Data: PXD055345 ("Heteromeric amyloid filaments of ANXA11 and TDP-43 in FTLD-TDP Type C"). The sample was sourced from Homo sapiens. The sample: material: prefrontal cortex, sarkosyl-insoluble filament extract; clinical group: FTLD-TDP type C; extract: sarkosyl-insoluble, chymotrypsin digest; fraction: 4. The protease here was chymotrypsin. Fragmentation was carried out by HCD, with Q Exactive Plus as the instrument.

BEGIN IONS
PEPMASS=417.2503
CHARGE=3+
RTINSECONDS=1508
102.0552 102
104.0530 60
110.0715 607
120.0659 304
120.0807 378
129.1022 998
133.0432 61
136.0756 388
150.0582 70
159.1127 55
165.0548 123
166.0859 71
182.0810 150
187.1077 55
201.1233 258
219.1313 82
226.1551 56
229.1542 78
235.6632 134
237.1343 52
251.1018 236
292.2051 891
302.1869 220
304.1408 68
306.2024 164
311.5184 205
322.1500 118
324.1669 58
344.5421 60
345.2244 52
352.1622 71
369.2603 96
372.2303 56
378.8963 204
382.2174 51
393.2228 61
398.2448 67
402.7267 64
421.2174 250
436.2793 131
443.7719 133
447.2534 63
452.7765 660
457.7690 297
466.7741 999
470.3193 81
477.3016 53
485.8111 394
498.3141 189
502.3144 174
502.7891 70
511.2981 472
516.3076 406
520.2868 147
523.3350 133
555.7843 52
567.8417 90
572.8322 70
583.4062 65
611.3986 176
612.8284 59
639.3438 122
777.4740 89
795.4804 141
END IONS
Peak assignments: y1 +T 120.0659, y2 +V 219.1313, y6 639.3438, b5 498.3141, b6 +L 611.3986, b6^2 306.2024, b8 +PS 795.4804, b8^2 398.2448, b9^2 +H 466.7741, b10^2 +V 516.3076, y1-H2O 102.0552, y2-H2O 201.1233, b8-H2O 777.4740, b9-H2O^2 457.7690, a5 470.3193, a6 583.4062, internal PSH-H2O 304.1408, internal PSH 322.1500, internal SHV 324.1669, internal PSHV 421.2174, internal PSHVV 520.2868, immonium H 110.0715
Rank 1: AKRAALPSHVVT (prob. 99%)
Modified residues: none | Chemical formula: C55H96N18O15 | Theoretical neutral mass: 1248.7303 Da | Mass error: -0.9 ppm | Share of listed intensity explained: 39% | Protein: Citrate synthase, mitochondrial (CS, O75390) | Neutral mass: 1248.729 Da | Termini: one end was not made by the enzyme